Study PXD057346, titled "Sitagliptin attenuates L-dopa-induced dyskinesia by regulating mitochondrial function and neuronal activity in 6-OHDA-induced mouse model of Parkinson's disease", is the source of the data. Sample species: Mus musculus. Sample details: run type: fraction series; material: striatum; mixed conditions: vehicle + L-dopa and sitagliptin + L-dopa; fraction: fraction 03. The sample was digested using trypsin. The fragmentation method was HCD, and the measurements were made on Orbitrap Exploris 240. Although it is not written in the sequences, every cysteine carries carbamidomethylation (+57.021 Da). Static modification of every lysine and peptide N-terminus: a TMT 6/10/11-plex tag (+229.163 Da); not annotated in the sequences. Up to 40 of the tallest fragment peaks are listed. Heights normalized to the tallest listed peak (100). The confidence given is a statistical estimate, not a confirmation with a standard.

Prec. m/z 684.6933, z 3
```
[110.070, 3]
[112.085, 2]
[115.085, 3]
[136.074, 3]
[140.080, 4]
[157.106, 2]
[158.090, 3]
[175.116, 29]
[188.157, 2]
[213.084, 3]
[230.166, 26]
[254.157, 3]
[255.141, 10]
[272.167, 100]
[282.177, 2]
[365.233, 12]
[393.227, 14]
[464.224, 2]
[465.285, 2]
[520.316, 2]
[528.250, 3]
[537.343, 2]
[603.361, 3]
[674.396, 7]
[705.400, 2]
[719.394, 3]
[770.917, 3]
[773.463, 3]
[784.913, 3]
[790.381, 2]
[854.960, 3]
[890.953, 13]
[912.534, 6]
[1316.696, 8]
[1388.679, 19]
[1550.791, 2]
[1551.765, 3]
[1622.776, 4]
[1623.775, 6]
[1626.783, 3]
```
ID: YPLAVRPFYTMPDPR, confident
Mods: only the fixed ones; Molecular formula: C94[13C]4H147N22[15N]O23S; Bonds covered: 9 of 14; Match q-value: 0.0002; Protein match: Aspartate--tRNA ligase, cytoplasmic (Dars1, Q922B2); Protein positions: 394-408; Neutral mass: 2051.058 Da; Order taken from the database: P2-L3, P7-T10, P12-D13
Marked peaks:
```
[110.070, 3] none
[112.085, 2] imm. R-NH3
[115.085, 3] none
[136.074, 3] imm. Y
[140.080, 4] none
[157.106, 2] y1-H2O
[158.090, 3] y1-NH3
[175.116, 29] y1
[188.157, 2] none
[213.084, 3] int PD
[230.166, 26] tag ion
[254.157, 3] y2-H2O
[255.141, 10] y2-NH3
[272.167, 100] y2
[282.177, 2] int PLA
[365.233, 12] a1
[393.227, 14] b1
[464.224, 2] none
[465.285, 2] b6++
[520.316, 2] none
[528.250, 3] none
[537.343, 2] int PLAVR
[603.361, 3] b3
[674.396, 7] b4
[705.400, 2] none
[719.394, 3] b10++
[770.917, 3] none
[773.463, 3] b5
[784.913, 3] b11++
[790.381, 2] none
[854.960, 3] none
[890.953, 13] b13++
[912.534, 6] b6-NH3
[1316.696, 8] none
[1388.679, 19] none
[1550.791, 2] none
[1551.765, 3] none
[1622.776, 4] none
[1623.775, 6] none
[1626.783, 3] none
```